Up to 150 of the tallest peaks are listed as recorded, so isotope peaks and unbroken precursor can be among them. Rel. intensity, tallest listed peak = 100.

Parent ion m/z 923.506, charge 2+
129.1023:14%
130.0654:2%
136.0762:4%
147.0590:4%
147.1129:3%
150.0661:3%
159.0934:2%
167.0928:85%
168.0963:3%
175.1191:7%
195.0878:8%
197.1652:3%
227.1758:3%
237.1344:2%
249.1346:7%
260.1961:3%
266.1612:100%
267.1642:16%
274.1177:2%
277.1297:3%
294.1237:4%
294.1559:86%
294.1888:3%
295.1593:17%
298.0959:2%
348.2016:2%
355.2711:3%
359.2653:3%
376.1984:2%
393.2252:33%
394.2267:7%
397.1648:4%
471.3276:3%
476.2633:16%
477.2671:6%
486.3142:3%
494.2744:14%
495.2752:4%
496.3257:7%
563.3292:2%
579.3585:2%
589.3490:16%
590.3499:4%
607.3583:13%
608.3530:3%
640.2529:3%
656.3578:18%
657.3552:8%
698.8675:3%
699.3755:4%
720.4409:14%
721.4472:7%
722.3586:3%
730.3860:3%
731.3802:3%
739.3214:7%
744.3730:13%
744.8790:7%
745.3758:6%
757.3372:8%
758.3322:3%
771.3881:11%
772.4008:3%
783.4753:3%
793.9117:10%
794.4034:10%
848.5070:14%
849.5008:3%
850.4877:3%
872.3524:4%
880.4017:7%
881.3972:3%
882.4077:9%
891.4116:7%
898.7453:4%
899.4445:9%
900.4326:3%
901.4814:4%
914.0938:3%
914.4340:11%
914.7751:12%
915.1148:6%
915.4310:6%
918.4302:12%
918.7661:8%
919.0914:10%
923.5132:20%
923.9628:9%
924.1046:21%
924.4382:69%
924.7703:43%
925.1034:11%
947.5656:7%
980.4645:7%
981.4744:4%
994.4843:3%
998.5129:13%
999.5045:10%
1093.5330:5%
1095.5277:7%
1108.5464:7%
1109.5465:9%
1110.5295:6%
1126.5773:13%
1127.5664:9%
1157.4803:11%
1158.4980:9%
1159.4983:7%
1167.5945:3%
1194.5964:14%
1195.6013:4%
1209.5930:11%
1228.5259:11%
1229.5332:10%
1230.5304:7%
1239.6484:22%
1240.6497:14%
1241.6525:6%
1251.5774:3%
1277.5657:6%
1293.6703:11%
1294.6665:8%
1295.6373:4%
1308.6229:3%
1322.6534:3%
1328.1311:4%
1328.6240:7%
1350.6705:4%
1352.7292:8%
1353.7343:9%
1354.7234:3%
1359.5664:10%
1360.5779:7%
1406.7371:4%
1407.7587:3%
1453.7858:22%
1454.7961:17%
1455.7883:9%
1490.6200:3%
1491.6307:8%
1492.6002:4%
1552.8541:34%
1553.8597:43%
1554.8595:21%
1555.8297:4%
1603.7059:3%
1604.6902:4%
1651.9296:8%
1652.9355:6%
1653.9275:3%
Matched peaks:
147.11 → y1 +K
260.20 → y2 +L
359.27 → y3 +V
496.33 → y4 +H
656.36 → y5 +C(+57.02)
771.39 → y6 +D
899.44 → y7 +Q
998.51 → y8 +V
1126.58 → y9 +Q
1239.65 → y10 +L
1352.73 → y11 +L
1453.79 → y12 +T
1552.85 → y13 +V
1651.93 → y14 +V
195.09 → b1 +(+57.02)-H
294.16 → b2 +V
393.23 → b3 +V
494.27 → b4 +T
607.36 → b5 +L
720.44 → b6 +L
848.51 → b7 +Q
947.57 → b8 +V
1350.67 → b11 +QDC(+57.02)
744.37 → b12 2+ +H
793.91 → b13 2+ +V
129.10 → y1-H2O
882.41 → y7-NH3
1108.55 → y9-H2O
1109.55 → y9-NH3
476.26 → b4-H2O
589.35 → b5-H2O
167.09 → a1
266.16 → a2
579.36 → a5
227.18 → LL internal
237.13 → HV internal
298.10 → C(+57.02)H internal
397.16 → C(+57.02)HV internal
168.10 → a1 iso1
267.16 → a2 iso1
295.16 → b2 iso1
394.23 → b3 iso1
477.27 → b4-H2O iso1
495.28 → b4 iso1
590.35 → b5-H2O iso1
657.36 → y5 iso1
721.45 → b6 iso1
744.88 → b12 2+ iso1
745.38 → b12 2+ iso2
1240.65 → y10 iso1
1241.65 → y10 iso2
1353.73 → y11 iso1
1454.80 → y12 iso1
1455.79 → y12 iso2
1553.86 → y13 iso1
1554.86 → y13 iso2
1652.94 → y14 iso1
1653.93 → y14 iso2
Peptide: (+57.02)-HVVTLLQVQDC(+57.02)HVLK
Estimated confidence: 65%
Close rivals: H(+57.02)VVTLLQVQDC(+57.02)HVLK, 25%

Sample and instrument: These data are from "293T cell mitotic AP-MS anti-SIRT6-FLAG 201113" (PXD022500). Species of origin: Homo sapiens. The digestion used trypsin. Setup: Q Exactive HF, HCD.